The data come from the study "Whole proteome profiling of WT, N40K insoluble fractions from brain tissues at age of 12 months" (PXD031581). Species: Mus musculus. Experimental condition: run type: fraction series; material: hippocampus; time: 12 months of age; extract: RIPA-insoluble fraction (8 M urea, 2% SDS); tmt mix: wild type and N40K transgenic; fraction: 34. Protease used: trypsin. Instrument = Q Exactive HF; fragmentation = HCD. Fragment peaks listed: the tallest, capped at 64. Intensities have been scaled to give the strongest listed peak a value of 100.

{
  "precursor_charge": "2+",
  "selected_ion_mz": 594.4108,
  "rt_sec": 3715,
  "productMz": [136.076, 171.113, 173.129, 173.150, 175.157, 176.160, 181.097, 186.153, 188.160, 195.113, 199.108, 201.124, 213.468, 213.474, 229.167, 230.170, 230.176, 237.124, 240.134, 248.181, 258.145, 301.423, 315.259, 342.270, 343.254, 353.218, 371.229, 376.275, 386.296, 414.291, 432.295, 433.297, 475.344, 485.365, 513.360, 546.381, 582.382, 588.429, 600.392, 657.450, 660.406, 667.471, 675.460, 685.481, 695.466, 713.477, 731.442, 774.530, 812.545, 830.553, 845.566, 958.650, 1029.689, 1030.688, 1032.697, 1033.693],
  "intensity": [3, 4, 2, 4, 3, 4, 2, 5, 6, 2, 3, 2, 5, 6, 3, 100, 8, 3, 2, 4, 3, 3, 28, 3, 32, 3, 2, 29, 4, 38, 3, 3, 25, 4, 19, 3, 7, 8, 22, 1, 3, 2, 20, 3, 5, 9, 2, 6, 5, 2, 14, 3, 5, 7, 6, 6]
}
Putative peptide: [TMT6plex]-IAVSLVK[TMT6plex]
Probability correct: 45%
Close rivals: [TMT6plex]-IAVSIVK[TMT6plex], 25%; [TMT6plex]-LAVSLVK[TMT6plex], 25%
The I/L forms fit the peaks equally well.
Peak labels for the first candidate:
- intact tag, 230.170
- b2, 414.291
- b1, 343.254
- y1, 376.275
- a1, 315.259
- y2, 475.344
- b4, 600.392
- y4, 675.460
- b3, 513.360
- y6, 845.566
- b5, 713.477
- y3, 588.429
- b4-H2O, 582.382
- y5, 774.530
- b6, 812.545
- b5-H2O, 695.466
- a2, 386.296
- int(AV), 171.113
- a3, 485.365
- a5, 685.481
- int(AVS), 258.145
- int(AVSL), 371.229
- int(SL), 201.124
- int(AVS-H2O), 240.134
- int(SL-CO), 173.129
- y4-H2O, 657.450